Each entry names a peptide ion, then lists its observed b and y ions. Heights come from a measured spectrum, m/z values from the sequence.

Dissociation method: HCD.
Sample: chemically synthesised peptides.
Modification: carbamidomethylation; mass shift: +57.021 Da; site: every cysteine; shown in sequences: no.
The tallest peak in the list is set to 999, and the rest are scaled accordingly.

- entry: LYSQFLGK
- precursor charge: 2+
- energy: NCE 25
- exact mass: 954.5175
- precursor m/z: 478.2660
# m/z|Abund|label
204.134|60|y2
277.155|190|b2
317.218|40|y3
364.187|20|b3
421.724|30|y7^2+
464.287|60|y4
592.345|40|y5
639.314|10|b5
679.377|999|y6
842.441|280|y7

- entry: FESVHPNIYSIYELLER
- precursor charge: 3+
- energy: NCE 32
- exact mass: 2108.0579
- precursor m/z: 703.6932
# m/z|Abund|label
175.119|200|y1
277.118|190|b2
304.162|140|y2
364.150|30|b3
406.190|130|b7^2+
411.721|40|y6^2+
417.246|250|y3
462.732|50|b8^2+
530.330|490|y4
544.264|20|b9^2+
587.780|50|b10^2+
600.278|240|b5
659.372|599|y5
755.401|20|y12^2+
811.373|130|b7
822.436|999|y6
823.930|30|y13^2+
916.981|80|y15^2+
924.457|270|b8
935.520|190|y7
981.502|30|y16^2+
1022.552|380|y8
1087.521|80|b9
1174.553|170|b10
1185.615|80|y9
1287.637|70|b11
1298.699|10|y10
1412.742|10|y11
1509.795|90|y12

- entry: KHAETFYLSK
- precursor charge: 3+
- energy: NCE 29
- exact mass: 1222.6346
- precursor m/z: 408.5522
# m/z|Abund|label
147.113|290|y1
174.118|30|y3^2+
233.624|40|b4^2+
234.145|999|y2
255.650|90|y4^2+
266.161|100|b2
284.148|90|b5^2+
329.184|40|y5^2+
337.198|60|b3
347.229|679|y3
357.682|50|b6^2+
466.241|100|b4
510.292|899|y4
548.277|20|y9^2+
567.289|220|b5
657.361|220|y5
714.357|200|b6
758.408|80|y6
877.420|70|b7

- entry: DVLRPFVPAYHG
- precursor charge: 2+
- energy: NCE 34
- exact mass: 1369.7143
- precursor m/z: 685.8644
# m/z|Abund|label
213.098|999|y2
215.103|50|b2
328.187|20|b3
376.162|140|y3
414.242|30|b7^2+
447.199|20|y4
462.769|60|b8^2+
484.288|110|b4
498.287|20|b9^2+
544.251|190|y5
578.817|10|y10^2+
628.351|50|y11^2+
643.320|20|y6
648.348|40|b11^2+
728.409|60|b6
827.477|350|b7
887.441|40|y8
995.567|350|b9
1158.631|579|b10

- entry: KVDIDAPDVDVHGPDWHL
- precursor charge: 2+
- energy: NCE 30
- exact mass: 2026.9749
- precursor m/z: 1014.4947
# m/z|Abund|label
132.102|262|y1
228.171|112|b2
269.161|587|y2
343.198|537|b3
455.240|412|y3
456.282|162|b4
571.309|587|b5
642.346|537|b6
667.320|312|y5
724.341|999|y6
729.344|350|y13^2+
787.378|200|b15^2+
843.400|187|y15^2+
854.425|162|b8
861.400|562|y7
900.913|187|y16^2+
948.947|637|b17^2+
950.447|150|y17^2+
960.469|487|y8
1068.521|300|b10
1174.564|150|y10
1304.648|150|b12
1386.644|575|y12
1457.681|175|y13

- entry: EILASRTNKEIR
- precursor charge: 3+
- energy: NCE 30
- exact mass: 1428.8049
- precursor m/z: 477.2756
# m/z|Abund|label
175.119|60|y1
243.134|70|b2
288.203|140|y2
417.246|30|y3
458.770|30|y7^2+
502.286|300|y8^2+
537.804|829|y9^2+
545.341|10|y4
594.346|999|y10^2+
650.888|30|y11^2+
760.431|10|y6